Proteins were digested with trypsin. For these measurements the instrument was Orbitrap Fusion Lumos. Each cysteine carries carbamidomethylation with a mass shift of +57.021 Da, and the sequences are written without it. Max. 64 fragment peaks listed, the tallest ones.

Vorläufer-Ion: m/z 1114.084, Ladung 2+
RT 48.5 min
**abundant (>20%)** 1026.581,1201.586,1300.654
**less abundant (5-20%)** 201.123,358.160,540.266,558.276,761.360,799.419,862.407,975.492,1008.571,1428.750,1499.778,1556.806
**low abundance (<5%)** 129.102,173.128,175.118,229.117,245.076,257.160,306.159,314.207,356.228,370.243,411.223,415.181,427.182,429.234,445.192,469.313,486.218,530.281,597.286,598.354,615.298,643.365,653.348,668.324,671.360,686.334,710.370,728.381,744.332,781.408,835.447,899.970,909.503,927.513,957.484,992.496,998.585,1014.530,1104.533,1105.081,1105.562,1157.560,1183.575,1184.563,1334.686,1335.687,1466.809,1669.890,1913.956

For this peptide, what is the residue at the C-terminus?
It is arginine (R).

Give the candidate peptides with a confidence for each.
SLIDELGAKVPEITPTQEMR (99%)

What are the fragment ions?
a2: 173.13
y1: 175.12
b2: 201.12
internal ID: 229.12
internal DE: 245.08
internal GAK: 257.16
y2: 306.16
b3: 314.21
internal GAKV: 356.23
internal IDE: 358.16
internal LGAK: 370.24
b4-H2O: 411.22
internal DELG: 415.18
b4: 429.23
a5: 530.28
b5-H2O: 540.27
b5: 558.28
a6: 643.37
b6-H2O: 653.35
b6: 671.36
b7-H2O: 710.37
b7: 728.38
y6-NH3: 744.33
y6: 761.36
b8-H2O: 781.41
b8: 799.42
y15++: 835.45
y7: 862.41
y16++: 899.97
b9-H2O: 909.50
b9: 927.51
y17++: 957.48
y8: 975.49
a10: 998.59
b10-H2O: 1008.57
b10: 1026.58
y9: 1104.53
precursor-H2O++: 1105.08
precursor-NH3++: 1105.56
y10-H2O: 1183.58
y10-NH3: 1184.56
y10: 1201.59
y11: 1300.65
y12: 1428.75
b14: 1466.81
y13: 1499.78
y14: 1556.81
y15: 1669.89
y17: 1913.96

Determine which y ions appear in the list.
y1, y2, y6, y7, y8, y9, y10, y11, y12, y13, y14, y15, y16 and y17.

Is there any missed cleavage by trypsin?
It contains 1, located after K9.

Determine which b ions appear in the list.
b2, b3, b4, b5, b6, b7, b8, b9, b10 and b14.